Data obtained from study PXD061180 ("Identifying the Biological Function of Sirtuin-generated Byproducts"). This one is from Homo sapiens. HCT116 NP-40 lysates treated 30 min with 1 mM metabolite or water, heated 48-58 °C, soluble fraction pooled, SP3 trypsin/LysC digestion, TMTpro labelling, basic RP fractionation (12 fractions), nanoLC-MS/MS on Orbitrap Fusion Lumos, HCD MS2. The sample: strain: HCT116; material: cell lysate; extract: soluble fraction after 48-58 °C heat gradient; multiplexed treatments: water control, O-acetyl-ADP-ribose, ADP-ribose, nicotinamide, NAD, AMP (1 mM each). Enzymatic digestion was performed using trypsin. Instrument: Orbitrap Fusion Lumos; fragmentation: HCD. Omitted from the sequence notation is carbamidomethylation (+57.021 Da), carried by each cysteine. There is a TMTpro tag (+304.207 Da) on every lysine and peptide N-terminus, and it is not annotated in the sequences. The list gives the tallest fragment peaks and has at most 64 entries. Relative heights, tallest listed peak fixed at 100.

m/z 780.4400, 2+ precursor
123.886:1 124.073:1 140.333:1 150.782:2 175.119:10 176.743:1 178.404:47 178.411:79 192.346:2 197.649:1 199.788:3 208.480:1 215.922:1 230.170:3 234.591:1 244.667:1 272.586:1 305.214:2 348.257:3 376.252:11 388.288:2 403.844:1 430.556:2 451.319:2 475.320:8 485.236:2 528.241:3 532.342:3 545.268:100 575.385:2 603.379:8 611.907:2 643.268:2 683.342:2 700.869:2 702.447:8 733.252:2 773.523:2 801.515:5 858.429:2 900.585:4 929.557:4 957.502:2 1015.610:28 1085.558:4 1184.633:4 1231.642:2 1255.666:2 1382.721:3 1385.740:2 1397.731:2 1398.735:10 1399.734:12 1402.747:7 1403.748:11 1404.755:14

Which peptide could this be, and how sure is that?
AVGAVVVDPASDR, 99%

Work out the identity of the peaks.
175.119 y(1)
305.214 tag ion
348.257 a(1)
376.252 b(1)
475.320 b(2)
528.241 y(5)-NH3
532.342 b(3)
545.268 y(5)
575.385 a(4)
603.379 b(4)
643.268 y(6)-NH3
702.447 b(5)
773.523 a(6)
801.515 b(6)
858.429 y(8)
900.585 b(7)
957.502 y(9)
1015.610 b(8)
1085.558 y(11)
1184.633 y(12)